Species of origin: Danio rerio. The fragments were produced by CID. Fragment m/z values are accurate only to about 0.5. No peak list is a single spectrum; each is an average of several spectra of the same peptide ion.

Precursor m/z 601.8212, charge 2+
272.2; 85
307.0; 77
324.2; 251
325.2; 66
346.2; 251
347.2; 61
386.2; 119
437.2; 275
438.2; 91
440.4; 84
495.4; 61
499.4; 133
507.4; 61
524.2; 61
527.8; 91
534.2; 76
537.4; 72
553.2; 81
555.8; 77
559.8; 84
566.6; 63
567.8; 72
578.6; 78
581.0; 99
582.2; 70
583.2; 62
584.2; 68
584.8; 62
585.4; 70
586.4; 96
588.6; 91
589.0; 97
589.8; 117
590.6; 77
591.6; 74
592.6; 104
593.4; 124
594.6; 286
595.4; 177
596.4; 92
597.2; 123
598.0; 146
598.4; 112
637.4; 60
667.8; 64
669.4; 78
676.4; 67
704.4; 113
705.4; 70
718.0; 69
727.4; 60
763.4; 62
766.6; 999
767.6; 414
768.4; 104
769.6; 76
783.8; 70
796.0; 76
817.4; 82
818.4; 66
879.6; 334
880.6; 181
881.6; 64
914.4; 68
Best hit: YC[Carbamidomethyl]LPAVLNPR - confident
Modified residues: carbamidomethylation on C2
Calculated monoisotopic mass: 1201.6278 Da
Matched intensity: 46%
Residues the ladder does not order: Y1-C2, P9-R10
Labelled peaks: [(272.2, "y2"), (324.2, "b2"), (386.2, "y3"), (437.2, "b3"), (438.2, "b3 isotope"), (440.4, "y8 2+"), (499.4, "y4"), (534.2, "b4"), (598.4, "y5"), (669.4, "y6"), (676.4, "a6"), (704.4, "b6"), (766.6, "y7"), (767.6, "y7 isotope"), (817.4, "b7"), (879.6, "y8"), (880.6, "y8 isotope"), (914.4, "b8-NH3")]